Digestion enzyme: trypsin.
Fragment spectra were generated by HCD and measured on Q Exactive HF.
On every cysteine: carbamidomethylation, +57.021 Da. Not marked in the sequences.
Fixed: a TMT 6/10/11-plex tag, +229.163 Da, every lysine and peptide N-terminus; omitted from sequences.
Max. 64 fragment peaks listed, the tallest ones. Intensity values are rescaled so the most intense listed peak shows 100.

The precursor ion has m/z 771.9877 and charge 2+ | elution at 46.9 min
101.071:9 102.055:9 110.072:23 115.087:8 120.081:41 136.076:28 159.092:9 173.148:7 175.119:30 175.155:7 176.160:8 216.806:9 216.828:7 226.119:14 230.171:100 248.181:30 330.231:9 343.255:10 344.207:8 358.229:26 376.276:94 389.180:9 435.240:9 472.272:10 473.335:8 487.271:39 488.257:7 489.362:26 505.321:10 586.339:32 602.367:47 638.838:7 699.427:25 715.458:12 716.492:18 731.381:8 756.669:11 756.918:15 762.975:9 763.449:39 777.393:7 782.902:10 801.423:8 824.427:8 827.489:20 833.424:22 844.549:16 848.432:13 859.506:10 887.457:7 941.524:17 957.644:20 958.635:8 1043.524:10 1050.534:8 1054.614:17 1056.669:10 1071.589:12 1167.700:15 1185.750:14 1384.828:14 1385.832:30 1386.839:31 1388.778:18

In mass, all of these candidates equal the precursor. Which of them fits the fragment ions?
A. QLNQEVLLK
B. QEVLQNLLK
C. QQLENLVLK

B
For the b and y ions, the match counts are 7 for A, 14 for B and 6 for C.

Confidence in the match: high, 99%
What each peak is: y1 = 376.276; y2 = 489.362; y4 = 716.492; y5 = 844.549; y6 = 957.644; y8 = 1185.750; b1 = 358.229; b2 = 487.271; b3 = 586.339; b4 = 699.427; b5 = 827.489; b6 = 941.524; b7 = 1054.614; b8 = 1167.700; a1 = 330.231; precursor-H2O²⁺ = 762.975; imm Q = 101.071; imm E = 102.055; cleaved tag = 230.171